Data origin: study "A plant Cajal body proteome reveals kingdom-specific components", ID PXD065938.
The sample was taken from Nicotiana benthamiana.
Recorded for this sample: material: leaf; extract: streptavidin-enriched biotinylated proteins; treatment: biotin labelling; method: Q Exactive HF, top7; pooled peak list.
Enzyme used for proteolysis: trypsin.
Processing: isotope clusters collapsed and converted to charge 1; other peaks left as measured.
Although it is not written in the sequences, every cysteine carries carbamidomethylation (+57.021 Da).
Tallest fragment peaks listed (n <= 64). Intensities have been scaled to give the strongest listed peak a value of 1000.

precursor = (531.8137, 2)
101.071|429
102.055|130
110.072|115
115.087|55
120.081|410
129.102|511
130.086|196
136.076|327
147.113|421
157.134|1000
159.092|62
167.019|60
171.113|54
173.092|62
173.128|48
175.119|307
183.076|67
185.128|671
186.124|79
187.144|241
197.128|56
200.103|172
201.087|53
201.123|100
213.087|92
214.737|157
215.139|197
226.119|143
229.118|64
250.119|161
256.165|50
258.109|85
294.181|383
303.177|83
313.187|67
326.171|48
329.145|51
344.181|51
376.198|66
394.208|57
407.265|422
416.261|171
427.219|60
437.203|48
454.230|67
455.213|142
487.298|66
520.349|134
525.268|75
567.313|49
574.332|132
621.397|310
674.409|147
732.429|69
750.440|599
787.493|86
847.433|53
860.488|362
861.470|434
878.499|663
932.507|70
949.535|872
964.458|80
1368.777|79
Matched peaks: imm(Q) at 101.071, imm(E) at 102.055, imm(F) at 120.081, y1-H2O at 129.102, y1-NH3 at 130.086, y1 at 147.113, a2 at 157.134, b2 at 185.128, internal-TI-CO at 187.144, internal-TI-H2O at 197.128, internal-AQ at 200.103, internal-TI at 215.139, internal-QE at 258.109, y2 at 294.181, b3 at 313.187, internal-ETI-H2O at 326.171, internal-AQE at 329.145, internal-ETI at 344.181, y3 at 407.265, y4 at 520.349, b5-H2O at 525.268, y5 at 621.397, y6-H2O at 732.429, y6 at 750.440, y7-H2O at 860.488, y7-NH3 at 861.470, y7 at 878.499, y8-NH3 at 932.507, y8 at 949.535
Match: IAQETILFK (confidence 0.99)
Mods: none; Precursor error: +0.7 ppm; Intensity explained: 73%; Bond coverage: 8 of 8; Observed mass: 1061.613 Da